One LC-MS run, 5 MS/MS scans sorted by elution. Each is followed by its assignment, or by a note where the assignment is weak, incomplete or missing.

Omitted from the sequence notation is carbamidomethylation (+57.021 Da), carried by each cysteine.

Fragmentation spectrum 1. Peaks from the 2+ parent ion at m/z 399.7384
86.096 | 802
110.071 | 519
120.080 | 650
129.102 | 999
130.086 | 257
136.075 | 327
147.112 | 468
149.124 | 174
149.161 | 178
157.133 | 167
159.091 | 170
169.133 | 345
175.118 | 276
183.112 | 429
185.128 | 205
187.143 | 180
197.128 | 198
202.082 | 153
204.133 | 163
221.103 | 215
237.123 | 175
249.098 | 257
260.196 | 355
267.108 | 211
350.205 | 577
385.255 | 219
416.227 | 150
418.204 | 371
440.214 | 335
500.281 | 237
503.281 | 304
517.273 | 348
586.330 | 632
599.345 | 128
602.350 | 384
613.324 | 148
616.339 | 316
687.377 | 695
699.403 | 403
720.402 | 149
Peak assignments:
mz,ion
147.112,y1
260.196,y2
503.281,y4
602.350,y5
699.403,y6
350.205,y6++
197.128,b2
129.102,y1-H2O
130.086,y1-NH3
169.133,a2
440.214,internal-PVNE
86.096,L/I immonium
Match: VPVNELK
ID confidence: probable, 85%
Modifications: none
Elemental formula: C36H63N9O11
Explained intensity: 41%
Protein's organism: Homo sapiens
Precursor neutral mass: 797.462 Da
Order taken from the database: N4-E5

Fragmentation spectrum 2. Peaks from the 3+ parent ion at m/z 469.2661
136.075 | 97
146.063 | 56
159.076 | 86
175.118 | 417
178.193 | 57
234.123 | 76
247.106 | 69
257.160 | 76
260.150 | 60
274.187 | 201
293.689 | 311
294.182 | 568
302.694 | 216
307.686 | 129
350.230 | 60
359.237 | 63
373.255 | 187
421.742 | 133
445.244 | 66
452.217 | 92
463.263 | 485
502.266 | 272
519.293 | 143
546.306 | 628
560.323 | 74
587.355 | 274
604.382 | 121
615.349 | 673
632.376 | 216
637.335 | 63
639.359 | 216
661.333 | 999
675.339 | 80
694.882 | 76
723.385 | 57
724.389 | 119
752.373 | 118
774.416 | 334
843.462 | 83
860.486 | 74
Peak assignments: nothing assigned
Match: unassigned
Precursor neutral mass: 1404.776 Da

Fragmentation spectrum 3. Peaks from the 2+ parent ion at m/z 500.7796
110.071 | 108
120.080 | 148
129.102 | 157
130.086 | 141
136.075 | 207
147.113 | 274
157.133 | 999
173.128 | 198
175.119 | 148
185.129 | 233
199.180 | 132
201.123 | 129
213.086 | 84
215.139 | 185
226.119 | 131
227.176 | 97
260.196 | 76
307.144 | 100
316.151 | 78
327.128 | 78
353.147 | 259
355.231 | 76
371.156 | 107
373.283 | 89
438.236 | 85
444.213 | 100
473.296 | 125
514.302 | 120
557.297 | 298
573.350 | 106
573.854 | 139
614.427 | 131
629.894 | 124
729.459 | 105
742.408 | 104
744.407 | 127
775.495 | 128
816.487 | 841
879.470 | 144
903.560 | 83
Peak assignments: nothing assigned
Match: not identified
Precursor neutral mass: 999.545 Da

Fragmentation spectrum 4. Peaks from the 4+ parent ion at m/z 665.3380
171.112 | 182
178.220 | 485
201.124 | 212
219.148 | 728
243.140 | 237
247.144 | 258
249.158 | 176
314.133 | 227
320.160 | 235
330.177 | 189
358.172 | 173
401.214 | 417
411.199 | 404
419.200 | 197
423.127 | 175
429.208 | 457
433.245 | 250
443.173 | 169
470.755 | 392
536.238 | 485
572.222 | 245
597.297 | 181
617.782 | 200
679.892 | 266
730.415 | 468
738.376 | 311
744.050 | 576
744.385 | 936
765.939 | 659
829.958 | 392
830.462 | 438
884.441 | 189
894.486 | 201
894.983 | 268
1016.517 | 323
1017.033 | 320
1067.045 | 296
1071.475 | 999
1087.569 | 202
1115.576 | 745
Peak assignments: nothing assigned
Match: no peptide assigned
Precursor neutral mass: 2657.323 Da

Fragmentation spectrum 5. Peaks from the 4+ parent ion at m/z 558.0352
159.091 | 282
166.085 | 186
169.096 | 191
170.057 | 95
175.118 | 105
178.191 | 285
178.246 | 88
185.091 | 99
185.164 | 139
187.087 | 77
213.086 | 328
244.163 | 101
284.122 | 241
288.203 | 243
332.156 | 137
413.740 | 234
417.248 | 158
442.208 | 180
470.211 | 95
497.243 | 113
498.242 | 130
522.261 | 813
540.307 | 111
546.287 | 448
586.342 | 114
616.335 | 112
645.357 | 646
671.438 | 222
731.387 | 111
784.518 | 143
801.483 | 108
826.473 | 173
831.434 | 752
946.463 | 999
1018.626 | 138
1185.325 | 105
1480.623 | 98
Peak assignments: nothing assigned
Match: not identified
Precursor neutral mass: 2228.112 Da

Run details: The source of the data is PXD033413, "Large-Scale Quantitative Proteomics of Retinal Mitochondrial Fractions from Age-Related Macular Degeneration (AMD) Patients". Sample source (organism): Homo sapiens. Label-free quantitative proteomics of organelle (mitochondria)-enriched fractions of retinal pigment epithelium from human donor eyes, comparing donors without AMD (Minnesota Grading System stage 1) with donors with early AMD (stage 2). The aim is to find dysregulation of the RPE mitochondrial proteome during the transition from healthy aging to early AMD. Recorded for this sample: material: retinal pigment epithelium, organelle-enriched fraction; clinical group: no AMD (Minnesota Grading System stage 1). The digestion used trypsin. Measured on Orbitrap Fusion Lumos.